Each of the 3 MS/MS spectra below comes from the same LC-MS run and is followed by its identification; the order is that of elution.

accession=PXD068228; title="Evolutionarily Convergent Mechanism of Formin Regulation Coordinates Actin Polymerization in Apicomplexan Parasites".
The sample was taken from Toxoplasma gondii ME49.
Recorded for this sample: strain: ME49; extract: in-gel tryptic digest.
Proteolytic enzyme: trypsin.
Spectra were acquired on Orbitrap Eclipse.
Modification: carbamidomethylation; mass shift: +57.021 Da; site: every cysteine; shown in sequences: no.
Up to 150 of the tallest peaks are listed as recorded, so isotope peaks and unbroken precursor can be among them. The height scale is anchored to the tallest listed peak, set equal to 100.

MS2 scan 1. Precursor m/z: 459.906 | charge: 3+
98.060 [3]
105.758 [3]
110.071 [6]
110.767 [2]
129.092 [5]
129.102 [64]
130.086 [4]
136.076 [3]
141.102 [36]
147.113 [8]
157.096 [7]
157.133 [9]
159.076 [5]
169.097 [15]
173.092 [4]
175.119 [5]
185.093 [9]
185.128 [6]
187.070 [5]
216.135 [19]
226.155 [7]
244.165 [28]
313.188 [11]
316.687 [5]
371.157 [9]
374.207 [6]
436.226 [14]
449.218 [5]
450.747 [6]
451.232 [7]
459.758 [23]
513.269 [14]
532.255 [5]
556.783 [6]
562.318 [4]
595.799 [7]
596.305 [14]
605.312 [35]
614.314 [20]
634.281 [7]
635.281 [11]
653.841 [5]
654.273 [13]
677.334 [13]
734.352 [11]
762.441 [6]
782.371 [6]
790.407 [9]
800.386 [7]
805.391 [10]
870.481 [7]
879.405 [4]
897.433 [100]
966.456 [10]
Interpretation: APPSKPGEPSGEPK - 99%
Cleavages seen: 9 of 13; Neutral mass: 1376.696 Da
Explained peaks: 897.433 y_9, 129.102 y_1-H2O, 141.102 a_2, 605.312 y_12²⁺, 244.165 y_2, 614.314 y_6, 216.135 int(SK), 169.097 b_2, 436.226 y_13³⁺, 513.269 y_10²⁺, 596.305 y_6-H2O, 313.188 int(PSK), 371.157 int(GEPS), 185.093 int(PS), 147.113 y_1, 800.386 y_8, 226.155 y_2-H2O, 157.096 int(PS-CO), 556.783 y_11²⁺, 782.371 y_8-H2O, 159.076 int(GE-CO), 653.841 y_13²⁺, 449.218 y_9²⁺, 187.070 int(GE), 130.086 y_1-NH3

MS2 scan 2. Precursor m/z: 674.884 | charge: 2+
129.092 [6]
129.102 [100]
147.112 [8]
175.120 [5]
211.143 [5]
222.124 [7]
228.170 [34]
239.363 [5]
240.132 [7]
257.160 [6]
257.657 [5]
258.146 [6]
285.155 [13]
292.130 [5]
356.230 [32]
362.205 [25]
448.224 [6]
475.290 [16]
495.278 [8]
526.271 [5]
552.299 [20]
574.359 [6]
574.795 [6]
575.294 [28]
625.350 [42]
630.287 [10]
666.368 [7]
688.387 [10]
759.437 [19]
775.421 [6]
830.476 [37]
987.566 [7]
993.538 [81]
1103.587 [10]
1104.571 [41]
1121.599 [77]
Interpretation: VKQYAANVLSQK - 99%
Cleavages seen: 9 of 11; Neutral mass: 1347.753 Da
Explained peaks: 129.102 y_1-H2O, 993.538 y_9, 1121.599 y_10, 625.350 y_11²⁺, 1104.571 y_10-NH3, 830.476 y_8, 228.170 b_2, 356.230 b_3, 362.205 y_3, 552.299 y_10-H2O²⁺, 759.437 y_7, 475.290 y_4, 285.155 int(ANV), 1103.587 y_10-H2O, 147.112 y_1, 987.566 b_9, 666.368 prec-NH3²⁺, 775.421 b_7, 257.160 y_2-H2O, 574.359 y_5, 258.146 y_2-NH3, 292.130 int(QY), 211.143 b_2-NH3

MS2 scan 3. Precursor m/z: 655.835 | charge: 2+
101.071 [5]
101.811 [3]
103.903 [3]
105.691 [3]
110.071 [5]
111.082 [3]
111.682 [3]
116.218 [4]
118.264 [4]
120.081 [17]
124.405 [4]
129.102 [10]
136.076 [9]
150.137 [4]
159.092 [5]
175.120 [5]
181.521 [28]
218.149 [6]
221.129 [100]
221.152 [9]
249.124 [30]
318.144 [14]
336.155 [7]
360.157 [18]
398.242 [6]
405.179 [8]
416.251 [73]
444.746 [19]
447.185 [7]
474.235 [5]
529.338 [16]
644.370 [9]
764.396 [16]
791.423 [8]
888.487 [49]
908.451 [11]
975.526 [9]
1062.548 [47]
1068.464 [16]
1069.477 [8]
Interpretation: TFSSPFDIPTAK - 99%
Cleavages seen: 8 of 11; Neutral mass: 1309.655 Da
Explained peaks: 221.129 a_2, 416.251 y_4, 888.487 y_8, 1062.548 y_10, 249.124 b_2, 444.746 y_8²⁺, 360.157 int(PFD), 120.081 imm. F, 529.338 y_5, 318.144 b_3-H2O, 129.102 y_1-H2O, 975.526 y_9, 644.370 y_6, 791.423 y_7, 405.179 b_4-H2O, 336.155 b_3, 398.242 y_4-H2O, 218.149 y_2